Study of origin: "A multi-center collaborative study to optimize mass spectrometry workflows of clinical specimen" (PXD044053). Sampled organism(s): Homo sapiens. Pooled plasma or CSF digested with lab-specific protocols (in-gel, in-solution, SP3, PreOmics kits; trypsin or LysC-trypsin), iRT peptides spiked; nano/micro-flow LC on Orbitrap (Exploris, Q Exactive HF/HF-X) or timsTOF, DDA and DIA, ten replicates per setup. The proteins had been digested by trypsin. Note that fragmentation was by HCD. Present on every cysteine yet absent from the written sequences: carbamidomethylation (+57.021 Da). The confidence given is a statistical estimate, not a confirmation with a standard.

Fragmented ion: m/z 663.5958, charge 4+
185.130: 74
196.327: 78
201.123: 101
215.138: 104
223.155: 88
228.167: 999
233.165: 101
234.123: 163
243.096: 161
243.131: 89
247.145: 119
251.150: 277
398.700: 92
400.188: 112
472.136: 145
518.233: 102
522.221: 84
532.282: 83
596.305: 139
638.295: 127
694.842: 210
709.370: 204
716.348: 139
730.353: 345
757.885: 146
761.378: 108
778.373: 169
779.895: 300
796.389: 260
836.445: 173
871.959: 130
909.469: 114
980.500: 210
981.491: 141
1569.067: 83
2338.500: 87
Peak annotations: 185.130 = int(LA) | 201.123 = int(SL) | 223.155 = a2 | 247.145 = b4(2+) | 251.150 = b2 | 398.700 = b7(2+) | 596.305 = y6 | 638.295 = y13(2+) | 694.842 = y14(2+) | 730.353 = y15(2+) | 778.373 = b7-H2O | 779.895 = y16(2+) | 796.389 = b7 | 836.445 = y17(2+) | 871.959 = y18(2+) | 909.469 = b8 | 980.500 = b9
First choice: LHLETDSLALVALGALDTALYAAGSK with a calcium ion in place of two protons (+37.947 Da) (unlocalised) - 0.40 or something unlisted - 0.60